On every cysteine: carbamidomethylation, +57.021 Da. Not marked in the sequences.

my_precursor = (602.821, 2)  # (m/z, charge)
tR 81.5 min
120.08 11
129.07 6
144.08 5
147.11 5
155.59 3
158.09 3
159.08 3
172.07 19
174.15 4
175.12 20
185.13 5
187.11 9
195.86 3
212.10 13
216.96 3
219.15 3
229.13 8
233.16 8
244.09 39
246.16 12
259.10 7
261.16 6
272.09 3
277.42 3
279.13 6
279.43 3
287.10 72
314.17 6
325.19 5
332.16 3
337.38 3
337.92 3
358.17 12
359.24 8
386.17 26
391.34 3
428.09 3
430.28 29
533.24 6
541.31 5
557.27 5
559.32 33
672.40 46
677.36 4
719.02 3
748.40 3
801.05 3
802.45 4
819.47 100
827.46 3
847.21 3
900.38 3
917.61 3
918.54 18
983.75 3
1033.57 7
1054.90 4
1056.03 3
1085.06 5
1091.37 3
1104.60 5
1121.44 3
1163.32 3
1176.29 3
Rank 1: (carb)-GADVFLEALAR [99%]
PTMs: carbamylation on the N-terminus; Calculated mass: 1203.6248 Da; Matched intensity: 72%; Backbone bonds with an ion: 10 of 10; Protein match: Glycogen [starch] synthase, muscle (GYS1, P13807); Position in protein: 338-348; Taxon: Homo sapiens; Residues whose order the peaks leave open: none
Assigned peaks:
120.08 11 (imm(F))
129.07 6 (n/a)
144.08 5 (a2+)
147.11 5 (n/a)
155.59 3 (n/a)
158.09 3 (y1-NH3+)
159.08 3 (n/a)
172.07 19 (b2+)
174.15 4 (n/a)
175.12 20 (y1+)
185.13 5 (AL internal)
187.11 9 (n/a)
195.86 3 (n/a)
212.10 13 (n/a)
216.96 3 (n/a)
219.15 3 (n/a)
229.13 8 (y2-NH3+)
233.16 8 (FL-CO internal)
244.09 39 (n/a)
246.16 12 (y2+)
259.10 7 (a3+)
261.16 6 (FL internal)
272.09 3 (n/a)
277.42 3 (n/a)
279.13 6 (n/a)
279.43 3 (n/a)
287.10 72 (b3+)
314.17 6 (LEA internal)
325.19 5 (n/a)
332.16 3 (n/a)
337.38 3 (n/a)
337.92 3 (n/a)
358.17 12 (a4+)
359.24 8 (y3+)
386.17 26 (b4+)
391.34 3 (n/a)
428.09 3 (n/a)
430.28 29 (y4+)
533.24 6 (b5+)
541.31 5 (y5-H2O+)
557.27 5 (n/a)
559.32 33 (y5+)
672.40 46 (y6+)
677.36 4 (n/a)
719.02 3 (n/a)
748.40 3 (n/a)
801.05 3 (n/a)
802.45 4 (y7-NH3+)
819.47 100 (y7+)
827.46 3 (n/a)
847.21 3 (n/a)
900.38 3 (n/a)
917.61 3 (n/a)
918.54 18 (y8+)
983.75 3 (n/a)
1033.57 7 (y9+)
1054.90 4 (n/a)
1056.03 3 (n/a)
1085.06 5 (n/a)
1091.37 3 (n/a)
1104.60 5 (y10+)
1121.44 3 (n/a)
1163.32 3 (n/a)
1176.29 3 (n/a)

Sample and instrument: Sample origin: Homo sapiens. The sample: clinical group: histologically normal; time: adult; material: heart; extract: basic reversed-phase peptide fractionation; method: basic reversed-phase fractionation, LTQ Orbitrap Elite; fraction: 18. Peptides were produced with trypsin as the protease. The experiment used HCD for fragmentation.